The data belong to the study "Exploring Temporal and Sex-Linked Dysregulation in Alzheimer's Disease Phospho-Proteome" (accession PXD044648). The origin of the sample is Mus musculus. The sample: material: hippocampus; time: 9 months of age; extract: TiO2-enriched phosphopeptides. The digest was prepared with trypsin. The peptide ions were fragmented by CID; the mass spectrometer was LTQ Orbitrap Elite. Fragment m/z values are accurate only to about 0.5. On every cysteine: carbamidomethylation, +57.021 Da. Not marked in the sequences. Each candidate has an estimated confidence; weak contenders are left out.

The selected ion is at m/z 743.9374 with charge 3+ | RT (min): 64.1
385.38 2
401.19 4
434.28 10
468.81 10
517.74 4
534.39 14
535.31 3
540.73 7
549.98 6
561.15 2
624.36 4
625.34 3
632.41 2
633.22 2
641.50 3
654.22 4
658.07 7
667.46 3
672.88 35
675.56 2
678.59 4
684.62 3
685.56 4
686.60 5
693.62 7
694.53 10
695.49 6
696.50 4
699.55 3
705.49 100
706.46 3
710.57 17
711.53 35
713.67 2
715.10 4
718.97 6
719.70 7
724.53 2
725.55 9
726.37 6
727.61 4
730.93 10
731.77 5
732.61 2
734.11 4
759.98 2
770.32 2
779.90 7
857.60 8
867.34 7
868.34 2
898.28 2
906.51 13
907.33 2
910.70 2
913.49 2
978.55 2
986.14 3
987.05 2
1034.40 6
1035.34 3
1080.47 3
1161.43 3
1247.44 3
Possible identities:
  EECPRPM[Oxidation]S[Phospho]IS[Phospho]PPDFS[Phospho]PK - probable, 90%
PTMs: oxidation on M7, phosphorylation on S8, phosphorylation on S10 and phosphorylation on S15; Molecular formula: C85H135N22O38P3S2; Precursor error: -2.6 ppm; Explained intensity: 32%; From protein: Microtubule-associated protein 1B (Map1b, P14873); Taxon: Mus musculus; Residues whose order the peaks leave open: E1-C3, P4-I9, P12-K17
Explained peaks:
434.28 y7(2+)
468.81 y8-H3PO4(2+)
517.74 y8(2+)
549.98 b9-H3PO4(2+)
654.22 b5-H2O
672.88 y5 or b10-H2O(2+)
711.53 precursor-H3PO4(3+)
730.93 b11(2+) or y12-H3PO4(2+)
770.32 y6
867.34 y7
868.34 y7 13C
906.51 y14(2+)
1034.40 y8
1035.34 y8 13C